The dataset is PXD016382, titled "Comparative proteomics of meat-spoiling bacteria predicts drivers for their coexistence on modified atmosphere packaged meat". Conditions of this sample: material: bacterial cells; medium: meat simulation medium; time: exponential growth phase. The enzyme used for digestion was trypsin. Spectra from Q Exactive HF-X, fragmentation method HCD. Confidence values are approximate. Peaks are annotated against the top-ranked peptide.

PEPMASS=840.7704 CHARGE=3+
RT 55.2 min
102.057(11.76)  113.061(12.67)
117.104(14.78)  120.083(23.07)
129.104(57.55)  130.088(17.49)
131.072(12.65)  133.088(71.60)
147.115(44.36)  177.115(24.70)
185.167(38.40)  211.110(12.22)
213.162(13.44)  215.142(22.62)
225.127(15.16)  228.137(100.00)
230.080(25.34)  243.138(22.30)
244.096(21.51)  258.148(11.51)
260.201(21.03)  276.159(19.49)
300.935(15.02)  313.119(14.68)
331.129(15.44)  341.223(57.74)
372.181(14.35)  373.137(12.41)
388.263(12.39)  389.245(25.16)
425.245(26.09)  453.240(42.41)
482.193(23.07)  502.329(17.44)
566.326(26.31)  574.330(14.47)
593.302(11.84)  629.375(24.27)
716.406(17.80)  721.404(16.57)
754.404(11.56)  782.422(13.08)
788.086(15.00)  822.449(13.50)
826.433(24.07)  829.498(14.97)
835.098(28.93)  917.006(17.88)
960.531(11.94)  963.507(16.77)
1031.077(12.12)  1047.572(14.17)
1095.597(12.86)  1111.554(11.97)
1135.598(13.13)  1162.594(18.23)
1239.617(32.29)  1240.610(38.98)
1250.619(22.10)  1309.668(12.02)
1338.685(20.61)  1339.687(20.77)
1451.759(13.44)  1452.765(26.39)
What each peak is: 102.06 is immonium E, 120.08 is immonium F, 129.10 is y1-H2O, 130.09 is y1-NH3, 147.12 is y1, 230.08 is b2, 260.20 is y2, 313.12 is b3-H2O, 331.13 is b3, 388.26 is y3, 574.33 is y5, 721.40 is y6, 788.09 is y21^3+, 835.10 is p-NH3^3+, 917.01 is y16^2+, 963.51 is y8, 1031.08 is y18^2+, 1095.60 is y19^2+, 1135.60 is y10, 1250.62 is y11
Assignment: [Carbamyl]-DATEDIKVNLKDTANQFADQLK
P(correct): 35%